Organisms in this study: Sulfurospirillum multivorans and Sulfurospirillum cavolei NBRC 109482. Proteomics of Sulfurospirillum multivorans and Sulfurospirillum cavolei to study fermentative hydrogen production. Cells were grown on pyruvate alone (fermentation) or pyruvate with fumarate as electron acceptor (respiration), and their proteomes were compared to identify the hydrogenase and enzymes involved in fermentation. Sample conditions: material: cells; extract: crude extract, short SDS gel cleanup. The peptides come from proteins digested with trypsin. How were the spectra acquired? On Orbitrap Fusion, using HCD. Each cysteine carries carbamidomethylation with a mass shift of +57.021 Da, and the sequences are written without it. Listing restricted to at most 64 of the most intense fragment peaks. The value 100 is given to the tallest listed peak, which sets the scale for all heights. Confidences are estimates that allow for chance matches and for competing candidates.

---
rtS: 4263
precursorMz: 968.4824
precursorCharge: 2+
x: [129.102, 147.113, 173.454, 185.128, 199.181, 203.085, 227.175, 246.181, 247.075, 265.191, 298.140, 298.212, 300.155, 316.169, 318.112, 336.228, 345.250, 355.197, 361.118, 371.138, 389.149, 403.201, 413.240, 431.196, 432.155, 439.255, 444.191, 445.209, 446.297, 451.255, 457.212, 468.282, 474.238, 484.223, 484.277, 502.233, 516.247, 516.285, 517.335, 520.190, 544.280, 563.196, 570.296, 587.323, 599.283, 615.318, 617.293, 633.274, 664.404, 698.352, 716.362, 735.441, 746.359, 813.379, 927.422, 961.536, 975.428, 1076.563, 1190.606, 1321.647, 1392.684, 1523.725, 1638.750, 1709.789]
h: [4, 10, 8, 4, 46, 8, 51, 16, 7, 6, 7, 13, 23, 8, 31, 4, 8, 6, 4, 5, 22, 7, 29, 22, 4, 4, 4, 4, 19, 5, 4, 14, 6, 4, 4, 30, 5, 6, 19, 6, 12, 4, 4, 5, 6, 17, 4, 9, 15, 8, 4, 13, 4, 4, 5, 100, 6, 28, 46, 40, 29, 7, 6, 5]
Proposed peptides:
1. ILADMAMNDPEAFATVVK - 99%
Mods: none
Intensity explained: 80%
Bond coverage: 15 of 17
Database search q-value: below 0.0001
Protein: Large ribosomal subunit protein bL20 (rplT, A0AA86AIR4)
Measured neutral mass: 1934.950 Da
Peak assignments:
y1-H2O: 129.102
y1: 147.113
int(LA): 185.128
a2: 199.181
int(MA): 203.085
b2: 227.175
y2: 246.181
int(DM): 247.075
int(PEA): 298.140
b3: 298.212
int(LAD): 300.155
int(ADM): 318.112
y3: 345.250
int(MND): 361.118
int(ADMA): 389.149
b4: 413.240
int(LADM): 431.196
int(AMND): 432.155
int(PEAF): 445.209
y4: 446.297
int(PEAFA): 516.247
a5: 516.285
y5: 517.335
b5: 544.280
a6: 587.323
b6: 615.318
int(PEAFAT): 617.293
y6: 664.404
y7: 735.441
b7: 746.359
y9: 961.536
b9: 975.428
y10: 1076.563
y11: 1190.606
y12: 1321.647
y13: 1392.684
y14: 1523.725
y15: 1638.750
y16: 1709.789